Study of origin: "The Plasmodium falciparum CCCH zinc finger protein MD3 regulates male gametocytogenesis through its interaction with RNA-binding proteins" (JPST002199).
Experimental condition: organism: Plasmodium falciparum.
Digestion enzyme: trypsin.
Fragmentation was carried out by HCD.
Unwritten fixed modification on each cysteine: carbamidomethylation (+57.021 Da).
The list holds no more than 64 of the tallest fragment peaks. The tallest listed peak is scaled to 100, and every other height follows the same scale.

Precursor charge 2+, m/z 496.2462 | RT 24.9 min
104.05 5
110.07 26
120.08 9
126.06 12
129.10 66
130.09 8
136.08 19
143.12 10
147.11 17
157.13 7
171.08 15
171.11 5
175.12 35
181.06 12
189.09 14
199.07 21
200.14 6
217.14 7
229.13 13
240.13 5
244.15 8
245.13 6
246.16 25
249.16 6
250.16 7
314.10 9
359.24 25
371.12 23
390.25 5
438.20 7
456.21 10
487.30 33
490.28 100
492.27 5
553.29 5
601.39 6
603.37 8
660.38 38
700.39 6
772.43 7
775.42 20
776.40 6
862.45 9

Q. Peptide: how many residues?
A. Residues: 9.

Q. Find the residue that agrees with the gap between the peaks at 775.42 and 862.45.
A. The interval measures 87.03 and matches serine (S), residue mass 87.03.

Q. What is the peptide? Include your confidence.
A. {"ESDGIMIAR": 0.99}

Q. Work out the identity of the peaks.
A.
ion	m/z
imm M	104.05
int GI-CO	143.12
int GI	171.11
y1	175.12
a2	189.09
b2-H2O	199.07
int IM-CO	217.14
y2-NH3	229.13
int IM	245.13
y2	246.16
b3-H2O	314.10
y3	359.24
b4-H2O	371.12
y4	490.28
y5	603.37
y6	660.38
y7	775.42
y8	862.45